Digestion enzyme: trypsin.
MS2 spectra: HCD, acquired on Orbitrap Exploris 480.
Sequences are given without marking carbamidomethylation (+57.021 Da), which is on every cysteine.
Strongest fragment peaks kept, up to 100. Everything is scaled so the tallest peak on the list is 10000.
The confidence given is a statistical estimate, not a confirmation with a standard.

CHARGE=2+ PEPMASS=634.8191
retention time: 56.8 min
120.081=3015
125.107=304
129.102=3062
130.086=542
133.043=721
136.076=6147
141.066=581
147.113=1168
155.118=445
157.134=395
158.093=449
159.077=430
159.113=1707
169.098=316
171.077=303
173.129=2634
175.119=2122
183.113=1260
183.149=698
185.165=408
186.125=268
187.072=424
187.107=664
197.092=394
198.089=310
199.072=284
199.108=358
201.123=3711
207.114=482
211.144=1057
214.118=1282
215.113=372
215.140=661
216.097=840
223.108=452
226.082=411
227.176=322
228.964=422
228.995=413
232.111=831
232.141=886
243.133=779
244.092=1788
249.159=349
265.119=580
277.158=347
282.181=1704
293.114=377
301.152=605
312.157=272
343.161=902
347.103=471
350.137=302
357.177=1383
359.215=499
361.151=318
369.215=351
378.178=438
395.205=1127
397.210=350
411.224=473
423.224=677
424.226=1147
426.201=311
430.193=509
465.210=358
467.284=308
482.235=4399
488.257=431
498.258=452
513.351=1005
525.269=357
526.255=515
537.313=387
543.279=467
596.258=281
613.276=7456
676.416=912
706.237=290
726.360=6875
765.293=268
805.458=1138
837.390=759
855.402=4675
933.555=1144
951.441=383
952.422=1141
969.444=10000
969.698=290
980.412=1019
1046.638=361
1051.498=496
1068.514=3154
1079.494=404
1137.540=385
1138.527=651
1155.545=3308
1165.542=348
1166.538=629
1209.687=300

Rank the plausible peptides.
1. LSVNELMSYGR [0.99]

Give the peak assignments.
969.44 -> y8+ | 613.28 -> y5+ | 726.36 -> y6+ | 136.08 -> immonium Y | 855.40 -> y7+ | 482.24 -> y4+ | 201.12 -> b2+ | 1155.55 -> y10+ | 1068.51 -> y9+ | 173.13 -> a2+ | 175.12 -> y1+ | 244.09 -> NE internal | 159.11 -> SV-CO internal | 282.18 -> b3-H2O+ | 357.18 -> NEL internal | 214.12 -> VN internal | 183.11 -> b2-H2O+ | 952.42 -> y8-NH3+ | 395.21 -> y3+ | 343.16 -> VNE internal | 232.14 -> y2+ | 216.10 -> NE-CO internal | 243.13 -> EL internal | 837.39 -> y7-H2O+ | 187.11 -> SV internal | 215.14 -> EL-CO internal | 1138.53 -> y10-NH3+ | 301.15 -> SVN internal | 526.26 -> b5-NH3+ | 430.19 -> SVNE internal | 543.28 -> b5+ | 158.09 -> y1-NH3+ | 378.18 -> y3-NH3+ | 226.08 -> NE-H2O internal | 1137.54 -> y10-H2O+ | 951.44 -> y8-H2O+ | 215.11 -> y2-NH3+ | 465.21 -> y4-NH3+ | 525.27 -> b5-H2O+ | 397.21 -> b4-NH3+ | 169.10 -> SV-H2O internal | 186.13 -> VN-CO internal

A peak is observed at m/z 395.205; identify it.
The signal at m/z 395.205 corresponds to y3+, namely the last 3 residues (YGR), charge 1+.

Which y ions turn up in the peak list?
y1, y2, y3, y4, y5, y6, y7, y8, y9 and y10.

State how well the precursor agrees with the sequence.
By calculation the m/z is 634.8188, which means an error of +0.5 ppm.

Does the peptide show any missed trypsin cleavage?
No.